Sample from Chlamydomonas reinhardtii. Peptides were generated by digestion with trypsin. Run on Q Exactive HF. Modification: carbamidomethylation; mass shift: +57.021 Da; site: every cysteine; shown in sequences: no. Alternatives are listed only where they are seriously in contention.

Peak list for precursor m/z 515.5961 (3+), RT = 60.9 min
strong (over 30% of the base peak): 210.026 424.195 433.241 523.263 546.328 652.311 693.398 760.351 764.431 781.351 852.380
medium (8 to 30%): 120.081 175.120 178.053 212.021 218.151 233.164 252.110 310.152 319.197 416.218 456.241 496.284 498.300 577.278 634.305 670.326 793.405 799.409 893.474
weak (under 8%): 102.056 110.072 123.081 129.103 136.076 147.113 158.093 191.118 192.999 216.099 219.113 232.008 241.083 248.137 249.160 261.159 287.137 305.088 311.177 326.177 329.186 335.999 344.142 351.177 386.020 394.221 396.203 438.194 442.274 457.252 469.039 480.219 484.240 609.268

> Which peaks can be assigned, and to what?
147.113 [y1], 218.151 [y2], 319.197 [y3], 433.241 [y4], 546.328 [y5], 693.398 [y6], 764.431 [y7], 893.474 [y8], 310.152 [b3], 424.195 [b4], 523.263 [b5], 652.311 [b6], 781.351 [b7], 852.380 [b8], 129.103 [y1-H2O], 416.218 [y4-NH3], 634.305 [b6-H2O], 396.203 [a4], 191.118 [internal AF-CO], 216.099 [internal NT], 219.113 [internal AF], 233.164 [internal FI-CO], 252.110 [internal HN], 261.159 [internal FI], 287.137 [internal NTA], 351.177 [internal HNV], 480.219 [internal HNVE], 102.056 [imm. E], 110.072 [imm. H], 120.081 [imm. F]

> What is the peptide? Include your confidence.
TAHNVEEAFINTAK (99%)

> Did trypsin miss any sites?
None were missed.

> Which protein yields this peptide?
GTP-binding protein YPTC4 (YPTC4, Q39570), residues 152 to 165 (shared; other genes: 1).

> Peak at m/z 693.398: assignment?
Identity of m/z 693.398: y6 - the last 6 residues (FINTAK), charge 1+.

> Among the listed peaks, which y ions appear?
y1, y2, y3, y4, y5, y6, y7 and y8.